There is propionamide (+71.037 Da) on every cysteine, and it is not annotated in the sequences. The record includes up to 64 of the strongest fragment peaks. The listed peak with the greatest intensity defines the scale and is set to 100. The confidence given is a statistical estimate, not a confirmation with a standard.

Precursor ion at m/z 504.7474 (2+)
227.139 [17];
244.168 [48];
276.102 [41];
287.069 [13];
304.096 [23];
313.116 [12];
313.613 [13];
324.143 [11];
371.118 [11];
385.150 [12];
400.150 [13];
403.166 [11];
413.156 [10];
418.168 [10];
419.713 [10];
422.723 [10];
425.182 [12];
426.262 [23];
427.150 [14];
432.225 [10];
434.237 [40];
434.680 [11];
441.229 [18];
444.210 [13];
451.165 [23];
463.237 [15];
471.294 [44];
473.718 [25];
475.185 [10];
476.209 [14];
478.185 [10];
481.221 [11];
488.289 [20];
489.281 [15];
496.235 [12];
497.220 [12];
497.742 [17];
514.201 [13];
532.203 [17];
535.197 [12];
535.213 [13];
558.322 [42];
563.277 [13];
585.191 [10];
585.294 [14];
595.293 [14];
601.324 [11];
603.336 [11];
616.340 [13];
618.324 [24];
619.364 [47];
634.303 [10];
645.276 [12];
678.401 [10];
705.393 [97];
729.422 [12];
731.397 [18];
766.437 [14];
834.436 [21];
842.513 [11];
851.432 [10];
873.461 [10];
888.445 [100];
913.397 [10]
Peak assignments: y2 +PK at 244.168, y5 +GGI at 471.294, y6 +S at 558.322, y7 +F at 705.393, y8 +E at 834.436, b2 +CE at 304.096, b3 +F at 451.165, y2-NH3 at 227.139, a2 at 276.102, p-NH3++ at 496.235
Peptide call: CEFSGGIPK
Estimated probability: 99%
Close rivals: none
Mods: only the fixed ones
Molecular formula: C44H69N11O14S
Calculated mass: 1007.4746 Da
Error: +5.6 ppm
Matched intensity: 30%
Bond coverage: 5 of 8
Taxon: Homo sapiens
Precursor neutral mass: 1007.480 Da

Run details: Species sampled: Homo sapiens. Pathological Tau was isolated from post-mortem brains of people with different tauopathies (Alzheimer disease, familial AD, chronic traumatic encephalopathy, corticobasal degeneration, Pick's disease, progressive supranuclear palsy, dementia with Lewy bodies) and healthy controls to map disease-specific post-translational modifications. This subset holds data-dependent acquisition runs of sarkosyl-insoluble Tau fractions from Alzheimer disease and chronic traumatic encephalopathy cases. Recorded for this sample: material: cerebral cortex; clinical group: chronic traumatic encephalopathy; extract: sarkosyl-insoluble fraction. Protein cleavage by trypsin. Spectra from timsTOF Pro.